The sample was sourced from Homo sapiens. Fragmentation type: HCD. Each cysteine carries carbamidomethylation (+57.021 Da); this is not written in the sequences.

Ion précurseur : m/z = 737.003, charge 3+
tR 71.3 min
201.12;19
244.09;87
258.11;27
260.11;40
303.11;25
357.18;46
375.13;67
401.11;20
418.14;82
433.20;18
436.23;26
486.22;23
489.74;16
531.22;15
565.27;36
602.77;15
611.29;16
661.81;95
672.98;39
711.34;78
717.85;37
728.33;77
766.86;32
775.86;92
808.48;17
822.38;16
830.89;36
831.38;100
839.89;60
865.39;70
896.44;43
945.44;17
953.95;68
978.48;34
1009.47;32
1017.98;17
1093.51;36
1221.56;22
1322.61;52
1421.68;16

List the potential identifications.
- [+43.0058]-MQDLQEVTQDLHYENFR, probability 99%

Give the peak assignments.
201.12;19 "int VT"
244.09;87 "int QD"
258.11;27 "int QE"
260.11;40 "none"
303.11;25 "b2"
357.18;46 "int QDL"
375.13;67 "none"
401.11;20 "b3-NH3"
418.14;82 "b3"
433.20;18 "y6++"
436.23;26 "y3"
486.22;23 "int DLQE"
489.74;16 "y7++"
531.22;15 "b4"
565.27;36 "y4"
602.77;15 "y9-NH3++"
611.29;16 "y9++"
661.81;95 "y10++"
672.98;39 "none"
711.34;78 "y11++"
717.85;37 "none"
728.33;77 "y5"
766.86;32 "y12-H2O++"
775.86;92 "y12++"
808.48;17 "none"
822.38;16 "none"
830.89;36 "y13-H2O++"
831.38;100 "y13-NH3++"
839.89;60 "y13++"
865.39;70 "y6"
896.44;43 "y14++"
945.44;17 "y15-NH3++"
953.95;68 "y15++"
978.48;34 "y7"
1009.47;32 "y16-NH3++"
1017.98;17 "y16++"
1093.51;36 "y8"
1221.56;22 "y9"
1322.61;52 "y10"
1421.68;16 "y11"

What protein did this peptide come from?
Septin-2 (SEPTIN2, Q15019), residues 284 to 300.